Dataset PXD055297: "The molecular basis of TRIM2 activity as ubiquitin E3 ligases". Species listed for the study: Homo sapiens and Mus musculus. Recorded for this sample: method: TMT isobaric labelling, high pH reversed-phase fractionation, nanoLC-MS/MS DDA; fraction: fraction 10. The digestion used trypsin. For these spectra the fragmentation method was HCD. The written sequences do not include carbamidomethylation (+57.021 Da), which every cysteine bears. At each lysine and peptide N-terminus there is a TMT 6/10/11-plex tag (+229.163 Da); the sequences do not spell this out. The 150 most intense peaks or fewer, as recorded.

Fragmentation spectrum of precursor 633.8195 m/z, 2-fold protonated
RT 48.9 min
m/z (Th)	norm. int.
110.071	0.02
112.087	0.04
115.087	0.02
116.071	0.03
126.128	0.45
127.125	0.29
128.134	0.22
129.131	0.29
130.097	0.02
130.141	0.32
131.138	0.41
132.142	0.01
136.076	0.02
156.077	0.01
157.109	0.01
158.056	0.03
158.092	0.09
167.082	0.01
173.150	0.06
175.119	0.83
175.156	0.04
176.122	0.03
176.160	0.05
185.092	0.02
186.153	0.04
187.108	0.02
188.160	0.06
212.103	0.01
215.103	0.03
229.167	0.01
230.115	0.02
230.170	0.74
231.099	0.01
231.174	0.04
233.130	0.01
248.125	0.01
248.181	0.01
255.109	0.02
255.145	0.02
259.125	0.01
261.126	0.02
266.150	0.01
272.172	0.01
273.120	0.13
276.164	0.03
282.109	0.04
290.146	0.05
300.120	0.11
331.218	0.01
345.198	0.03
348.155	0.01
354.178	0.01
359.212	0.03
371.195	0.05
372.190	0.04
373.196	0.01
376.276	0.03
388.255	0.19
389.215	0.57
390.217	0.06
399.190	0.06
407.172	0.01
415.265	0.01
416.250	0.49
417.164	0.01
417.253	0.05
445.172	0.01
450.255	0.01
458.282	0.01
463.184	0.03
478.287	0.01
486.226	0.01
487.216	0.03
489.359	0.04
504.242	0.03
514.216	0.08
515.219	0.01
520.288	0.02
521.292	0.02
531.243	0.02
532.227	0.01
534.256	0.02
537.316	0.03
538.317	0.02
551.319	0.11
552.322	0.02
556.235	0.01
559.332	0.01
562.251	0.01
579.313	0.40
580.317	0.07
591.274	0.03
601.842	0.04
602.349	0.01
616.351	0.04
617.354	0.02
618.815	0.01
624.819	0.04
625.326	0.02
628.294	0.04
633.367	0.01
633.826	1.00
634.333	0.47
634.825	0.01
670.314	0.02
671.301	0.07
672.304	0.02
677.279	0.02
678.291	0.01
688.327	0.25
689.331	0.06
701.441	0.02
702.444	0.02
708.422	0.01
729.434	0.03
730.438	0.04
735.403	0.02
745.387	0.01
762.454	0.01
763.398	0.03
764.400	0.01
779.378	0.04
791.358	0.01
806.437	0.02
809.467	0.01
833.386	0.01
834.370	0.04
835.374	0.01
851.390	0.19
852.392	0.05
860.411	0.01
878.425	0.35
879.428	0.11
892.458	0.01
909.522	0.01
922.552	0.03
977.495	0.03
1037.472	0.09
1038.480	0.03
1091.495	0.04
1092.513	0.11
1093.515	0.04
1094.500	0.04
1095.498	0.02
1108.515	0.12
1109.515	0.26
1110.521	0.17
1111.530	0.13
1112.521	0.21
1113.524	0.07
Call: WYPSDVDR, 99%
Formula: C55[13C]4H84N13[15N]O17
Calculated mass: 1265.6243 Da
Explained intensity: 66%
Backbone bonds with an ion: 7 of 7
Precursor neutral mass: 1265.624 Da
Labelled peaks:
imm. R-NH3 112.087
reporter ion 126.128
reporter ion 127.125
reporter ion 128.134
reporter ion 129.131
reporter ion 130.141
reporter ion 131.138
reporter ion 13C 132.142
imm. Y 136.076
y1-H2O 157.109
y1-NH3 158.092
PS-H2O internal 167.082
y1 175.119
y1 13C 176.122
PS internal 185.092
DV-CO internal 187.108
DV internal 215.103
cleaved tag 230.170
cleaved tag 13C 231.174
y2-NH3 273.120
PSD-H2O internal 282.109
y2 290.146
PSD internal 300.120
YPS internal 348.155
y3-NH3 372.190
y3-NH3 13C 373.196
a1 388.255
y3 389.215
y3 13C 390.217
PSDV internal 399.190
b1 416.250
SDVD internal 417.164
b1 13C 417.253
YPSD internal 463.184
y4-H2O 486.226
y4-NH3 487.216
y4 504.242
PSDVD internal 514.216
PSDVD internal 13C 515.219
a2 551.319
a2 13C 552.322
b2 579.313
b2 13C 580.317
y5 591.274
precursor-H2O 2+ 624.819
precursor-H2O 2+ 13C 625.326
y6-H2O 670.314
y6-NH3 671.301
y6-NH3 13C 672.304
y6 688.327
y6 13C 689.331
a4 735.403
b4-H2O 745.387
b4 763.398
b4 13C 764.400
y7-H2O 833.386
y7-NH3 834.370
y7-NH3 13C 835.374
y7 851.390
y7 13C 852.392
b5-H2O 860.411
b5 878.425
b5 13C 879.428
b6 977.495
b7 1092.513
b7 13C 1093.515